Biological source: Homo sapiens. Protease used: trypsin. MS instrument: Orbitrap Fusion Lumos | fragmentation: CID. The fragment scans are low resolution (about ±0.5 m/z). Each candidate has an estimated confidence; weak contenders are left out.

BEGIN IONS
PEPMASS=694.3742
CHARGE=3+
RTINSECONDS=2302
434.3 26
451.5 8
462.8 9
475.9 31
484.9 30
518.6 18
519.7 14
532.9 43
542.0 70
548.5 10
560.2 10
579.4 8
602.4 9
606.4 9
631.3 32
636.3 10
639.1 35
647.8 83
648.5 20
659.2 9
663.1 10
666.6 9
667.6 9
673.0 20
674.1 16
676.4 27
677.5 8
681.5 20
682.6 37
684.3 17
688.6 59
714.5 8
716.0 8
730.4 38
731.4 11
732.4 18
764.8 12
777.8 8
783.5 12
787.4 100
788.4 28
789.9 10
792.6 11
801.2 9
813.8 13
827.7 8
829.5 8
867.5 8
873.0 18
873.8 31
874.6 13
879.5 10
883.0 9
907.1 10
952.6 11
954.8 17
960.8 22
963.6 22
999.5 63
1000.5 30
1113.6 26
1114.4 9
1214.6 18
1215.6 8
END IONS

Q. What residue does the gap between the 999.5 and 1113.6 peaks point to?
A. Spacing 114.1 -> asparagine (N), residue mass 114.0.

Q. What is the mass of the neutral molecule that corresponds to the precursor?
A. Taking the proton mass 1.00728 off the m/z and then multiplying by 3 gives 2080.101 Da.

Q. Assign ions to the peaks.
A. 787.4 -> y7, 999.5 -> y9, 1113.6 -> y10, 1214.6 -> y11, 676.4 -> y12(2+), 631.3 -> b3, 730.4 -> b4, 867.5 -> b5, 434.3 -> b5(2+), 542.0 -> b7(2+), 647.8 -> b9(2+), 639.1 -> b9-18(2+), 688.6 -> prec-18(3+), 731.4 -> b4 iso1, 788.4 -> y7 iso1, 1000.5 -> y9 iso1, 1114.4 -> y10 iso1, 1215.6 -> y11 iso1

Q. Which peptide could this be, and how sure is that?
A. (+304.21)-NVIVHTNPDPSNTVNR, probability 99%

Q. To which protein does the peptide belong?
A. Actin remodeling regulator NHS (NHS, Q6T4R5), residues 425 to 440.

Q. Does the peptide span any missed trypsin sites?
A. No, none.

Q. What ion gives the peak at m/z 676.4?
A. m/z 676.4 = y12(2+); the last 12 residues (HTNPDPSNTVNR), charge 2+.

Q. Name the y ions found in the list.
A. y7, y9, y10, y11 and y12.